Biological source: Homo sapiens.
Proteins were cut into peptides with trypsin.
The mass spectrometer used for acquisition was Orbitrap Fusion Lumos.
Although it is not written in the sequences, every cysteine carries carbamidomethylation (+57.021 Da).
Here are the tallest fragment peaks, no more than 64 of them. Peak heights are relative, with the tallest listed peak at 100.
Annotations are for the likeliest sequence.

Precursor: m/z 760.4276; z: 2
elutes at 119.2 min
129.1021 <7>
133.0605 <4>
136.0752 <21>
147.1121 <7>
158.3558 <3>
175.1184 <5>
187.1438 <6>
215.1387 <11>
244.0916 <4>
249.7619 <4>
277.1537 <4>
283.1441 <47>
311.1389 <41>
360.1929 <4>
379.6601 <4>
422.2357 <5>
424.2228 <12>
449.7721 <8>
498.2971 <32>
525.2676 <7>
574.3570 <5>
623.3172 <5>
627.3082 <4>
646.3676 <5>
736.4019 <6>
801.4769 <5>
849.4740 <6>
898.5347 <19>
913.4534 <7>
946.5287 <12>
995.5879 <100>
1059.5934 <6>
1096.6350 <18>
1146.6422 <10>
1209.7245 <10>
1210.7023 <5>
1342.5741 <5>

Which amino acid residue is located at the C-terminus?
Residue: lysine (K).

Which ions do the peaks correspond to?
147.1121 y1 +K, 574.3570 y5, 801.4769 y7 +QV, 898.5347 y8 +P, 449.7721 y8²⁺, 995.5879 y9 +P, 498.2971 y9²⁺, 1096.6350 y10 +T, 1209.7245 y11 +L, 311.1389 b2 +FY, 424.2228 b3 +L, 525.2676 b4 +T, 129.1021 y1-H2O, 283.1441 a2, 187.1438 int LT-CO, 215.1387 int LT, 277.1537 int YL, 623.3172 int PPQVNS, 136.0752 imm Y

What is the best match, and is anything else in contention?
FYLTPPQVNSILK
Probability correct: 99%

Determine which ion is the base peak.
The ion observed at m/z 995.5879 is y9. It represents the last 9 residues (PPQVNSILK), charge 1+.

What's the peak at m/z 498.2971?
At m/z 498.2971 the ion is y9²⁺, which denotes the last 9 residues (PPQVNSILK), charge 2+.

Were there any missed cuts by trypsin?
No site was missed.